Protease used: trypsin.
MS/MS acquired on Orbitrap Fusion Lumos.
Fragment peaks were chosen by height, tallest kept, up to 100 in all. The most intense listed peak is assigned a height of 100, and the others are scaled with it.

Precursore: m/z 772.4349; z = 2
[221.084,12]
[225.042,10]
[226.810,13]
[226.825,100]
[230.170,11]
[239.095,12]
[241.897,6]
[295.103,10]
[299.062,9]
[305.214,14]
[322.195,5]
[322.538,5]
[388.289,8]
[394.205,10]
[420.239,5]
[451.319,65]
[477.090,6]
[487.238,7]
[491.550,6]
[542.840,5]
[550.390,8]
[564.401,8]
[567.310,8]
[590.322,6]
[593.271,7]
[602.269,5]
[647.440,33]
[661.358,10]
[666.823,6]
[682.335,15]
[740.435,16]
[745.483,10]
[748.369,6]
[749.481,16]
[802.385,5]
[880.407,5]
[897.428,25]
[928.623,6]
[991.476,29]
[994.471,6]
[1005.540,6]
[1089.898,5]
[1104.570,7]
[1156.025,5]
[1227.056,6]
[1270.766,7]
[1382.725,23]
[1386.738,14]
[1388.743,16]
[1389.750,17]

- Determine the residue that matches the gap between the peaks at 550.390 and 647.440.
  They sit 97.050 apart, and that matches proline (P) (residue mass 97.053).

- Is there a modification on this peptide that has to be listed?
  Yes. What should be reported: a TMTpro tag on the N-terminus and a TMTpro tag on K8.

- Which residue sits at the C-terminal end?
  Lysine, K.

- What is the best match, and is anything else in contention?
  1. [+304.2071]-FDDTNPVK[+304.2071] (0.98)

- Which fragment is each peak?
  305.21: intact tag
451.32: y1
550.39: y2
567.31: b2
647.44: y3
682.34: b3
880.41: b5-NH3
897.43: b5
994.47: b6

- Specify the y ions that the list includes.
  y1, y2 and y3.

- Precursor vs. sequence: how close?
  Taking 772.4342 as the calculated m/z, the error equals +0.9 ppm.

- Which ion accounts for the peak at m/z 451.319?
  Identity of m/z 451.319: y1 - the last residue (K), charge 1+.

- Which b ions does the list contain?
  b2, b3, b5 and b6.